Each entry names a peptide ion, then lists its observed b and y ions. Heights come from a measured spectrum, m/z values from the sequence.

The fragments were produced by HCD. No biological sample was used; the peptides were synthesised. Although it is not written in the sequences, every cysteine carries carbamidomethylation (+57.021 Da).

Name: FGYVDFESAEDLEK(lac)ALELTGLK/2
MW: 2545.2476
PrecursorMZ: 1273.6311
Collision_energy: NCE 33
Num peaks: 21
147.11 16 y1+
205.10 24 b2+
260.20 7 y2+
317.22 33 y3+
368.16 100 b3+
418.27 52 y4+
467.23 9 b4+
531.35 52 y5+
582.26 25 b5+
660.39 45 y6+
773.48 45 y7+
844.51 50 y8+
1044.63 39 y9+
1173.67 28 y10+
1286.76 25 y11+
1401.78 23 y12+
1530.83 27 y13+
1601.86 17 y14+
1688.90 34 y15+
1817.94 12 y16+
1965.01 9 y17+

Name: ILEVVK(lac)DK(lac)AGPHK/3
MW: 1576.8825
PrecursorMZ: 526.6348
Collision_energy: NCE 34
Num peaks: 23
147.11 13 y1+
227.18 42 b2+
255.15 1 y5++
284.17 10 y2+
355.20 2 y6++
356.22 10 b3+
381.22 19 y3+
412.72 3 y7++
438.25 43 y4+
455.29 3 b4+
509.28 33 y5+
512.77 36 y8++
554.35 1 b5+
562.31 50 y9++
611.84 17 y10++
676.36 16 y11++
709.40 37 y6+
732.91 10 y12++
824.43 92 y7+
1024.54 100 y8+
1123.61 54 y9+
1222.68 11 y10+
1351.72 1 y11+

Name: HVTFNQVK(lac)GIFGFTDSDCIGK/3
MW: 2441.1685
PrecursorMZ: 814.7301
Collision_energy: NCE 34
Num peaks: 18
147.11 32 y1+
204.13 43 y2+
237.13 39 b2+
243.13 13 b4++
300.15 19 b5++
317.22 11 y3+
338.18 15 b3+
413.71 10 b7++
513.77 13 b8++
542.28 13 b9++
599.29 47 b5+
708.83 19 y13++
727.35 83 b6+
826.42 79 b7+
1026.54 17 b8+
1083.56 100 b9+
1099.47 25 y10+
1196.64 31 b10+

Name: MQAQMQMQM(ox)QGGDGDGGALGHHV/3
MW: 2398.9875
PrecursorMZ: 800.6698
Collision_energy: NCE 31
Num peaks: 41
255.15 31 y2+
260.11 100 b2+
281.66 1 y5++
317.18 1 y6++
331.14 36 b3+
345.69 2 y7++
374.20 7 y8++
392.20 11 y3+
431.71 1 y9++
449.23 26 y4+
459.20 28 b4+
460.22 10 y10++
517.74 3 y11++
546.25 4 y12++
562.31 13 y5+
574.76 3 y13++
590.24 17 b5+
633.35 4 y6+
638.79 2 y14++
690.37 8 y7+
712.30 5 y15++
718.30 13 b6+
747.39 29 y8+
776.33 3 y16++
841.85 5 y17++
849.34 5 b7+
862.42 5 y9+
905.88 1 y18++
919.44 22 y10+
971.40 5 y19++
977.40 4 b8+
1034.46 10 y11+
1070.95 7 y21++
1091.49 16 y12+
1124.44 2 b9+
1148.51 30 y13+
1276.57 4 y14+
1423.60 5 y15+
1538.59 1 b14+
1551.66 1 y16+
1682.70 1 y17+